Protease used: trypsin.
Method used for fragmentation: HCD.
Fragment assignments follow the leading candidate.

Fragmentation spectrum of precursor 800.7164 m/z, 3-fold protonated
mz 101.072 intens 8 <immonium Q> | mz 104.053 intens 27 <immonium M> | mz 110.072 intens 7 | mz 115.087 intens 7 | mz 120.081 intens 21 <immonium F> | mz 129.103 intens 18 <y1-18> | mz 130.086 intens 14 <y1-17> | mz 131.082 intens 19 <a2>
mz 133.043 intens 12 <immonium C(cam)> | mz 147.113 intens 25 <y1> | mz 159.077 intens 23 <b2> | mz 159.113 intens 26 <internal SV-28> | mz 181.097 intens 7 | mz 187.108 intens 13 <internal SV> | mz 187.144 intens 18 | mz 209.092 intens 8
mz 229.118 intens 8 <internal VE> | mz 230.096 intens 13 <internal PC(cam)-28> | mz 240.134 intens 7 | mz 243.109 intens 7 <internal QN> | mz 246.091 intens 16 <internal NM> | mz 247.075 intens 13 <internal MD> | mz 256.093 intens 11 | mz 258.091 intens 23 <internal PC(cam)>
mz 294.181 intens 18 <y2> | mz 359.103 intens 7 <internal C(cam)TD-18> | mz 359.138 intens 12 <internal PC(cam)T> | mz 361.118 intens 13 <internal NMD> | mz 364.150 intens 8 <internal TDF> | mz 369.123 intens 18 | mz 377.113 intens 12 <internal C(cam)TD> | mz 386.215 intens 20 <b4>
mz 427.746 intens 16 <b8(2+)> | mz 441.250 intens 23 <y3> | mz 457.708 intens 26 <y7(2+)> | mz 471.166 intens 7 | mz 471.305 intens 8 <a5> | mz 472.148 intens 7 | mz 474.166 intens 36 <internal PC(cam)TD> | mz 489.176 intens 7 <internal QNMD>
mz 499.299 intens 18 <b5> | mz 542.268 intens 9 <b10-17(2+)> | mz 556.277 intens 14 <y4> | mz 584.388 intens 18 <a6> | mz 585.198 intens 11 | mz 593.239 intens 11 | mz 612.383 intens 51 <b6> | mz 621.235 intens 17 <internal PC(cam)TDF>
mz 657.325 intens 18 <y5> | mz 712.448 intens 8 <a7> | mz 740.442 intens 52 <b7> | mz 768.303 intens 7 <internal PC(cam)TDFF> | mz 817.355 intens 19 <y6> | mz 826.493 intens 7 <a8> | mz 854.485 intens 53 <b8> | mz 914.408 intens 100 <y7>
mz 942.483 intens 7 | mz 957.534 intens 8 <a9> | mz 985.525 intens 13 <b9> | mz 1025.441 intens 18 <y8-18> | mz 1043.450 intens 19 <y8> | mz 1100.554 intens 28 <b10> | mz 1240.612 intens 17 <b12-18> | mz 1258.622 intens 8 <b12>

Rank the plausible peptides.
SAARLIQNMDASVEPC(cam)TDFFK (confidence 0.99)

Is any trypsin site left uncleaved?
The sequence shows 1: after R4.

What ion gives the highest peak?
m/z 914.408 is assigned as y7, that is, the last 7 residues (PCTDFFK), charge 1+.

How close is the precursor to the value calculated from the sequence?
That is an error of +1.0 ppm, since the calculated m/z is 800.7156.